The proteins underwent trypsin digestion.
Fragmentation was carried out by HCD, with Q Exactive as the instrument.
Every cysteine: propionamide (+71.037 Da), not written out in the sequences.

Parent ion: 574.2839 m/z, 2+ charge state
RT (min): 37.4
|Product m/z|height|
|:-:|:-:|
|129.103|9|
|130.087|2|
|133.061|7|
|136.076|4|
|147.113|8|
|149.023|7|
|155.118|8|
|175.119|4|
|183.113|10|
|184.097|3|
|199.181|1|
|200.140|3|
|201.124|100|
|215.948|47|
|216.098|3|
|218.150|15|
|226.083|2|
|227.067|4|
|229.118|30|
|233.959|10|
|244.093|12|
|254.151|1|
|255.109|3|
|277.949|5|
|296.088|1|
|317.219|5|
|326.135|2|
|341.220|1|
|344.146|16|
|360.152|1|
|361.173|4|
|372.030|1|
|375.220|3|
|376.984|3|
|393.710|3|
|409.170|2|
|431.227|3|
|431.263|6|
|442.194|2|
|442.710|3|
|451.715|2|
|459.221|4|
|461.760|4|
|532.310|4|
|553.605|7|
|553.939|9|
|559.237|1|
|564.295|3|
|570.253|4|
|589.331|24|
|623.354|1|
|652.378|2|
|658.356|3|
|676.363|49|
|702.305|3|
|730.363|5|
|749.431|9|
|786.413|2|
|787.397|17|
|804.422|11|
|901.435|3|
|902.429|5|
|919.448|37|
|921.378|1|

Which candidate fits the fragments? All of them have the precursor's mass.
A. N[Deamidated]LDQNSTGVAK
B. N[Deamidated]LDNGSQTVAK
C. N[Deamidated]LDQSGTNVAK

Answer: C

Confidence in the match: almost certain, 98%
Fragment matches: 129.103 y1-H2O+; 130.087 y1-NH3+; 147.113 y1+; 200.140 y2-H2O+; 201.124 a2+; 216.098 int. QS; 218.150 y2+; 229.118 b2+; 244.093 int. DQ; 317.219 y3+; 326.135 b3-H2O+; 344.146 b3+; 360.152 int. SGTN; 393.710 y8-H2O++; 431.263 y4+; 451.715 y9-NH3++; 532.310 y5+; 559.237 b5+; 589.331 y6+; 658.356 y7-H2O+; 676.363 y7+; 786.413 y8-H2O+; 787.397 y8-NH3+; 804.422 y8+; 901.435 y9-H2O+; 902.429 y9-NH3+; 919.448 y9+